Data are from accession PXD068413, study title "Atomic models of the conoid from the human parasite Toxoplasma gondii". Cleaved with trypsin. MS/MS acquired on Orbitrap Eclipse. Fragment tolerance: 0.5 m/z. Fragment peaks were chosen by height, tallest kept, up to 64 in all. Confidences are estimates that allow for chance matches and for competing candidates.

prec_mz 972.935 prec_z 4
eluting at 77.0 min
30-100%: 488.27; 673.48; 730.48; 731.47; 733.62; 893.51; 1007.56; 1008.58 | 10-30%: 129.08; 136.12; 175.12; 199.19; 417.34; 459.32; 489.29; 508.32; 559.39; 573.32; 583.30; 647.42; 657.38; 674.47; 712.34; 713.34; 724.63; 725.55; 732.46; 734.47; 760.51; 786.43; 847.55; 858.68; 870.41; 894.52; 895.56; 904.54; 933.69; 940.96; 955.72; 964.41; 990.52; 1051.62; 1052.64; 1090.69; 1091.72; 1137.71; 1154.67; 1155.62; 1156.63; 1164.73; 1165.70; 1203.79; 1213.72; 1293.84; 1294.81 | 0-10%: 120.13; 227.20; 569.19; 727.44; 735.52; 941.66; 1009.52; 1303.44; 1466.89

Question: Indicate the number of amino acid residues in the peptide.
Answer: It has 35 residues.

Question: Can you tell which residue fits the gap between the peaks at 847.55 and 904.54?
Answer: A residue mass of 57.02, that of glycine (G), matches the observed gap of 56.99.

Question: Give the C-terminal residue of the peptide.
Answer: Arginine, symbol R.

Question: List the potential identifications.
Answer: SKYEPELGFIEAEQDENEEDAPTLM[Oxidation]NYGNAAGGQR
Est. probability: 99%

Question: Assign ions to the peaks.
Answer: 175.12: y1 +R, 417.34: y4 +GGQ, 488.27: y5 +A, 559.39: y6 +A, 673.48: y7 +N, 730.48: y8 +G, 893.51: y9 +Y, 1007.56: y10 +N, 1154.67: y11 +M[Oxidation], 733.62: y14^2 +PTL, 955.72: y18^2, 508.32: b4, 847.55: b7 +PEL, 904.54: b8 +G, 1051.62: b9 +F, 1164.73: b10 +I, 1293.84: b11 +E, 647.42: b11^2, 933.69: b16^2, 199.19: b2-17, 1203.79: b21-18^2, 990.52: b17^2 or y10-17, 120.13: Imm-F, 136.12: Imm-Y, 489.29: y5+i, 674.47: y7+i, 731.47: y8+i, 894.52: y9+i, 1008.58: y10+i, 1052.64: b9+i, 1155.62: y11+i, 1165.70: b10+i, 1294.81: b11+i

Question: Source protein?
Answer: Sortilin, putative (TGME49_290160, S8F3E1), residues 932 to 966.

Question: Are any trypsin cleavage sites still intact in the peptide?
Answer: 1, namely after K2.

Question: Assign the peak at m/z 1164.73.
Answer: m/z 1164.73 = b10; the first 10 residues (SKYEPELGFI), charge 1+.

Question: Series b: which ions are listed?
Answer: b4, b7, b8, b9, b10, b11 and b16.